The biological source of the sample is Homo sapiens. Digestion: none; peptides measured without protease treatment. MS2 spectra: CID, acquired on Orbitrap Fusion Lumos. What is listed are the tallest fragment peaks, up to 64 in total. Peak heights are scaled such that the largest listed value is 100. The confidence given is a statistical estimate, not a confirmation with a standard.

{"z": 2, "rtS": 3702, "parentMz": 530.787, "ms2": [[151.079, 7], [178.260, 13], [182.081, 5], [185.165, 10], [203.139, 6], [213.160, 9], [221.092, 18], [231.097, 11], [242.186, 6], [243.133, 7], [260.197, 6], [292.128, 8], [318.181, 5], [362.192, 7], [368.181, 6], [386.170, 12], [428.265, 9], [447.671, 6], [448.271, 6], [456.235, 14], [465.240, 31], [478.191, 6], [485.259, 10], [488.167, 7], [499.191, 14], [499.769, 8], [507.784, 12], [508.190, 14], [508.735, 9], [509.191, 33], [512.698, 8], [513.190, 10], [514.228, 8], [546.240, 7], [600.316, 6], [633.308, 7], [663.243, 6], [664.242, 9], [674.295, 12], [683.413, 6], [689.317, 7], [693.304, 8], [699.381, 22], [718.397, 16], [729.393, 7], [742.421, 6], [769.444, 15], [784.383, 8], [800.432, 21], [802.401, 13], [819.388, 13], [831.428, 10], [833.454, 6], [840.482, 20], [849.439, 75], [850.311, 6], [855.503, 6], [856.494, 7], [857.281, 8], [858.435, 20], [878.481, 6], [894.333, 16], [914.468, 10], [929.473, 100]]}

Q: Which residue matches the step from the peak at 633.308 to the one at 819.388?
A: The residue mass of tryptophan (W) is 186.079, which matches the gap of 186.080.

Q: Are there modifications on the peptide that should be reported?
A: Negative.

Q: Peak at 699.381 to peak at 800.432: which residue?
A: Peak-to-peak difference 101.051; matches threonine (T), residue mass 101.048.

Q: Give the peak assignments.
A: y_3 +TEI = 362.19, y_6 +GDV = 633.31, y_7 +W = 819.39, b_2 +KL = 242.19, b_3 +W = 428.27, b_5 +GD = 600.32, b_6 +V = 699.38, b_7 +T = 800.43, b_8 +E = 929.47, b_8++ = 465.24, y_2-H2O = 243.13, y_8-H2O = 914.47, b_8-H2O++ = 456.24

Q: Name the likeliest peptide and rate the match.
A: KLWGDVTEI
ID confidence: confident, 99%
Further peaks fit a co-eluting peptide: TSDELQFGY, 2+, precursor 530.24. Ions: y_1 = 182.08, y_3 = 386.17, y_4 = 514.23, b_5 = 546.24, b_6 = 674.30